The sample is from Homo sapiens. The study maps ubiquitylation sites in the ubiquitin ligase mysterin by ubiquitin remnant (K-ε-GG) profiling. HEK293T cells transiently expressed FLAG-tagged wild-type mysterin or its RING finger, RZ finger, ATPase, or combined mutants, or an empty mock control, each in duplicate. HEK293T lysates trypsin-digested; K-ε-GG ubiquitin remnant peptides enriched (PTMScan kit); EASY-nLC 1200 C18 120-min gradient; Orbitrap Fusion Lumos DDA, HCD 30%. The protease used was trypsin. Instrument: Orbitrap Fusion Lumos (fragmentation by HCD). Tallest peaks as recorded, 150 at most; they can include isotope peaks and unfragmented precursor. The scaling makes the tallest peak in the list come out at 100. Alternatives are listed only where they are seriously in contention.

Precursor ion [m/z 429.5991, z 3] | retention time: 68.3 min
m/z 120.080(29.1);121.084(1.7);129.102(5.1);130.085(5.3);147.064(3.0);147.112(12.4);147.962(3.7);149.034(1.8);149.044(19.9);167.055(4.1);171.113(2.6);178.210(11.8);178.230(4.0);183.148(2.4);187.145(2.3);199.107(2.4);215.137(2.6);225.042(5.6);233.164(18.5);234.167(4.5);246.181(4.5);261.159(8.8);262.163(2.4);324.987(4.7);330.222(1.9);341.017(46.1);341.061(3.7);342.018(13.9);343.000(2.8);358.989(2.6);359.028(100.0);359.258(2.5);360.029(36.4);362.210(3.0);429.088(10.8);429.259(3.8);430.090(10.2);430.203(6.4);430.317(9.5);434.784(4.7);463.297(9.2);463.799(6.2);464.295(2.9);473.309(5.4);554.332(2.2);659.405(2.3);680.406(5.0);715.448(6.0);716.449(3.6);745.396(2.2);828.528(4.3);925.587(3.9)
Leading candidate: FLTPLK(+114.04)NLVK - 0.99
Mods: a diglycine remnant of ubiquitin on K6 | Molecular formula: C61H103N15O15 | Bonds covered: 7 of 9 | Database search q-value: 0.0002 | Neutral mass: 1285.775 Da | Order not shown by the fragments: F1-L2, N7-L8
Fragment annotation:
m/z 120.08: immonium F
m/z 121.08: immonium F iso1
m/z 129.10: y1-H2O
m/z 130.09: y1-NH3
m/z 147.11: y1
m/z 233.16: a2
m/z 234.17: a2 iso1
m/z 246.18: y2
m/z 261.16: b2
m/z 262.16: b2 iso1
m/z 362.21: b3
m/z 463.30: y7^2
m/z 463.80: y7^2 iso1
m/z 473.31: y4
m/z 554.33: b5-H2O
m/z 680.41: int. PLK(+114.04)NL
m/z 715.45: y5
m/z 716.45: y5 iso1
m/z 828.53: y6
m/z 925.59: y7